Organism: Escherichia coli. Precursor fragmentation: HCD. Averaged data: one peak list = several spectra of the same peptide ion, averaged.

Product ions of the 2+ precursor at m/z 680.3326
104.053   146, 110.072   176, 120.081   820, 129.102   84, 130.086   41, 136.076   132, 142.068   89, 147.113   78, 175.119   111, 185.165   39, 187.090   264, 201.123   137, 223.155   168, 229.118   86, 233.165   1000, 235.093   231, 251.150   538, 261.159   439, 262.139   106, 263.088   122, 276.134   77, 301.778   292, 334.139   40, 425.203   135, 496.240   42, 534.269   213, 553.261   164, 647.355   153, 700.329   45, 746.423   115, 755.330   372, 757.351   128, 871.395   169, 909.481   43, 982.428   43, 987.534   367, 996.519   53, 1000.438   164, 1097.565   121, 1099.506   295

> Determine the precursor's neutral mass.
Subtract 1.00728 from the m/z and multiply the result by 2: 1358.651 Da.

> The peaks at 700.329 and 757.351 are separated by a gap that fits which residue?
The distance between the peaks is 57.022, which fits the residue mass of glycine (G), 57.021.

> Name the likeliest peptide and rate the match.
FIVENGFGAYDK (prob. 0.99)

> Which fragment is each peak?
233.165 -> a2; 120.081 -> Imm-F; 261.159 -> b2; 1099.506 -> y10; 871.395 -> y8; 553.261 -> y5; 1000.438 -> y9; 201.123 -> internal VE-CO; 425.203 -> y3; 136.076 -> Imm-Y; 757.351 -> y7; 262.139 -> y2; 229.118 -> internal VE; 129.102 -> y1-H2O; 147.113 -> y1; 276.134 -> internal FGA; 700.329 -> y6; 982.428 -> y9-H2O; 496.240 -> y4; 130.086 -> y1-NH3

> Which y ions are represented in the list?
y1, y2, y3, y4, y5, y6, y7, y8, y9 and y10.

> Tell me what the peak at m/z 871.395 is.
m/z 871.395 is assigned as y8, that is, the last 8 residues (NGFGAYDK), charge 1+.

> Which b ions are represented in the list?
b2.